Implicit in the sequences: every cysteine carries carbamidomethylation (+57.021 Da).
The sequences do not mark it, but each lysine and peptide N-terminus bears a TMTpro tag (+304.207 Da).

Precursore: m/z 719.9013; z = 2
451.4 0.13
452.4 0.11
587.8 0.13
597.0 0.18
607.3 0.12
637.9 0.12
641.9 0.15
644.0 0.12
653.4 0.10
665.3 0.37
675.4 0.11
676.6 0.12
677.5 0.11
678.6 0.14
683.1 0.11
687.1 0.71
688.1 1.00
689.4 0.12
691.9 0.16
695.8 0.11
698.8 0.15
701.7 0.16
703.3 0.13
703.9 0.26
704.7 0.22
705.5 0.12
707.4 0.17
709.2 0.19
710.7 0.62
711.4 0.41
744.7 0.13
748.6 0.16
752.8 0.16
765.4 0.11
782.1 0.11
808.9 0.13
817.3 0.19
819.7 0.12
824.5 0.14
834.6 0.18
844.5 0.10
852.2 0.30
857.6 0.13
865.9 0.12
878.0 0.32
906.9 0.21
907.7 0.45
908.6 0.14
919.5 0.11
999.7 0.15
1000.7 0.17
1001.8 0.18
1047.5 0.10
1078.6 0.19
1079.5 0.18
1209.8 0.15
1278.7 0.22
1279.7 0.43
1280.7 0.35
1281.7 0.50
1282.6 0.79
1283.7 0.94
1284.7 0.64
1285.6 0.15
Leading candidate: SQSSASLIWR (90%)
Chemical formula: C57[13C]7H104N16[15N]2O19
Precursor error: -1.4 ppm
Intensity explained: 8%
Cleavages seen: 5 of 9
Protein match: A-kinase anchor protein 9 (AKAP9, Q99996)
Residues: 1763-1772
Organism: Homo sapiens
Order taken from the database: S4-A5, S6-I8, W9-R10
Peaks accounted for:
710.7	precursor-H2O 2+
1078.6	b8
607.3	b3
919.5	y8
765.4	b5
1047.5	y9

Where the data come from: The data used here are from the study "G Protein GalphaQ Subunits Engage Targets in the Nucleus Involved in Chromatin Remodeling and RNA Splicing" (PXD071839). This sample is of Homo sapiens origin. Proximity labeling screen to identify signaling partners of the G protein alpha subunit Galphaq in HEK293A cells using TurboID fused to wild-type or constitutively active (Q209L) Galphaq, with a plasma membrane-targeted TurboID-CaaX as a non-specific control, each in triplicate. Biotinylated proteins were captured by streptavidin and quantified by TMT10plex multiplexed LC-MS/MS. Conditions of this sample: strain: HEK293A; material: cells; extract: streptavidin pulldown of biotinylated proteins; multiplexed conditions: Galphaq(Q209L)-TurboID, Galphaq(wild type)-TurboID, TurboID-CaaX control. The protease here was trypsin. Instrument = Orbitrap Fusion; fragmentation = CID. Fragment m/z values are accurate only to about 0.5.